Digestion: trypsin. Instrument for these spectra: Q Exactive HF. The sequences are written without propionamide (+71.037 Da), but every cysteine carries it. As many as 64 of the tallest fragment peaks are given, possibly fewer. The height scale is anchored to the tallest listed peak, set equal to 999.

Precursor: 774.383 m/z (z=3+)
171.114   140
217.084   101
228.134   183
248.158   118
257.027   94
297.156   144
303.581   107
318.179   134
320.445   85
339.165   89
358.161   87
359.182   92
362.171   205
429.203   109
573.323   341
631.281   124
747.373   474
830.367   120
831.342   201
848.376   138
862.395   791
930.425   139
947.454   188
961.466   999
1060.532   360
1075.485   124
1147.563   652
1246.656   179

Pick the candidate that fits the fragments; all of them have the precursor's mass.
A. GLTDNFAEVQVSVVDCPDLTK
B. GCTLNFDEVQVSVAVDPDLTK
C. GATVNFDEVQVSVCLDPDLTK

Answer A: GLTDNFAEVQVSVVDCPDLTK.

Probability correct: 99%
Annotation:
961.47 y(8)
862.40 y(7)
1147.56 y(10)
747.37 y(6)
1060.53 y(9)
573.32 y(5)
831.34 b(8)-17
947.45 b(9)
228.13 int. VQ
1246.66 y(11)
171.11 b(2)
930.43 b(9)-17
848.38 b(8)
1075.49 b(10)
631.28 b(6)-17
830.37 b(8)-18
248.16 y(2)